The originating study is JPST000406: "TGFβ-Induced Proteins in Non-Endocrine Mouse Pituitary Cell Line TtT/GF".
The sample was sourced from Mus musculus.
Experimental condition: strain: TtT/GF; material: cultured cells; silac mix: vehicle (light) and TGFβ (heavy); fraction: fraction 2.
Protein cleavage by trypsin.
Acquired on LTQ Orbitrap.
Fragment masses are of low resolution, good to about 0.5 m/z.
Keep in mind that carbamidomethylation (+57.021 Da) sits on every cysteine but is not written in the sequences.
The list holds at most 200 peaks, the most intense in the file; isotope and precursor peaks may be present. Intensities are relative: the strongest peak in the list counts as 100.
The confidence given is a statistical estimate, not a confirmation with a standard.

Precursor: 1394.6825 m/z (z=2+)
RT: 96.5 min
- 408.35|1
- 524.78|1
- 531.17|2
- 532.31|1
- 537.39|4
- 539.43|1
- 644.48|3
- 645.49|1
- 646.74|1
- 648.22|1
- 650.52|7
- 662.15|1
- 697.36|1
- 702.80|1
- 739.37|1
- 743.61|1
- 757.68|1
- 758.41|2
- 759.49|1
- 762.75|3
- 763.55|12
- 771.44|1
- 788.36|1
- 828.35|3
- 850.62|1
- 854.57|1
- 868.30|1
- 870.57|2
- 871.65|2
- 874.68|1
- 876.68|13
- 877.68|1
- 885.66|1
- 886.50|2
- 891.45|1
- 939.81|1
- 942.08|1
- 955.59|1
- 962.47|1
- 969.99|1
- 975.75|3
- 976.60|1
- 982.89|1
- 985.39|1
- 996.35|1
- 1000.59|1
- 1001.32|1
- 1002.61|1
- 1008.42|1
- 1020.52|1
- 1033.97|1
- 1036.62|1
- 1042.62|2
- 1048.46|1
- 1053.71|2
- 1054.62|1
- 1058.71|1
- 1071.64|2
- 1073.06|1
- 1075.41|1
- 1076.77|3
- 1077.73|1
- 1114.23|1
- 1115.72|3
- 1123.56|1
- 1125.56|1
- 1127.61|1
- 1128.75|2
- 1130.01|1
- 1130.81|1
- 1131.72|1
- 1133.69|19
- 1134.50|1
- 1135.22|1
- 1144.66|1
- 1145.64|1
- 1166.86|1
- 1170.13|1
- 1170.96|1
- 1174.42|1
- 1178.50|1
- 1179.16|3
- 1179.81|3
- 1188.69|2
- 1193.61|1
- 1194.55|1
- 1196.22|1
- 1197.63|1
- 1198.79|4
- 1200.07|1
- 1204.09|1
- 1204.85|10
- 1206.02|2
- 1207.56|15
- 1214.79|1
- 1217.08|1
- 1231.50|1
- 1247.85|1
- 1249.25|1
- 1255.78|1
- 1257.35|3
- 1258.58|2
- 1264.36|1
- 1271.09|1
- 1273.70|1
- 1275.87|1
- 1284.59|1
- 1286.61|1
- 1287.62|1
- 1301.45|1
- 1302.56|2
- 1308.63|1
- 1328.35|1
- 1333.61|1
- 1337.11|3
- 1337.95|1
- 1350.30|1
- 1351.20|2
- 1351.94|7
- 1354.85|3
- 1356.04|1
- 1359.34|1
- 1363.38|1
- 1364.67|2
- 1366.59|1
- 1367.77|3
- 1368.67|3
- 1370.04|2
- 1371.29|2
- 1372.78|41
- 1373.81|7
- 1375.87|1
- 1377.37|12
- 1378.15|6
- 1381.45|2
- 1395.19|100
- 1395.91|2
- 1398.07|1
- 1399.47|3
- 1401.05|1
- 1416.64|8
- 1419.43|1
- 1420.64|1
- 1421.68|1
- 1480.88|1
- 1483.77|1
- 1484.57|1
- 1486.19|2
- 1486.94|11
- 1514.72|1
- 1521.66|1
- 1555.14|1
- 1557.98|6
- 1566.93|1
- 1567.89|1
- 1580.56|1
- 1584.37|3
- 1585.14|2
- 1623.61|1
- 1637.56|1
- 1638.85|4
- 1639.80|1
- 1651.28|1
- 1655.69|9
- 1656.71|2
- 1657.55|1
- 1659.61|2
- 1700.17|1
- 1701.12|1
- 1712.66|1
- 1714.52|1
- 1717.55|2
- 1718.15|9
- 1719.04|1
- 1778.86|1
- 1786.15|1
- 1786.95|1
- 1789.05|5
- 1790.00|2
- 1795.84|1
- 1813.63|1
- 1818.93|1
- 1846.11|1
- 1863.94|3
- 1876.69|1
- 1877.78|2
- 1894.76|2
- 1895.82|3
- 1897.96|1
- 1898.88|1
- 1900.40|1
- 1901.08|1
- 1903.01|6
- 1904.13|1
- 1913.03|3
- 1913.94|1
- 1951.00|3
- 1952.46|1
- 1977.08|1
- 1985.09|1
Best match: DCVGPEVENACANPAAGTVILLENLR(+6), very high, 99%
Modifications: a heavy SILAC label on R26; Theoretical neutral mass: 2787.3627 Da; Intensity explained: 44%; Backbone bonds with an ion: 17 of 25; Protein's organism: Mus musculus; Observed mass: 2787.350 Da
Peak annotations: y13 at 1372.78; y10 at 1133.69; y23²⁺ at 1207.56; y7 at 876.68; y6 at 763.55; y14 at 1486.94; y11 at 1204.85; b16 at 1655.69; y16 at 1718.15; b13 at 1416.64; y5 at 650.52; y13 iso1 at 1373.81; y18 at 1903.01; y15 at 1557.98; y17 at 1789.05; b16-NH3 at 1638.85; y23-H2O²⁺ at 1198.79; y4 at 537.39; y24²⁺ at 1257.35; b19-NH3 at 1895.82; y13-H2O at 1354.85; y10-H2O at 1115.72; y8 at 975.75; y9 at 1076.77; b19 at 1913.03; b8 at 886.50; b12 at 1302.56; b16 iso1 at 1656.71; y11 iso1 at 1206.02; y17 iso1 at 1790.00; b10 at 1071.64; y9 iso1 at 1077.73; b16-NH3 iso1 at 1639.80; b19 iso1 at 1913.94; b18-H2O at 1795.84; y16 iso1 at 1719.04; b7-H2O at 739.37; y3 at 408.35; y7 iso1 at 877.68; b11 at 1231.50; y13-H2O iso1 at 1356.04; y18 iso1 at 1904.13; y10 iso1 at 1134.50; y8 iso1 at 976.60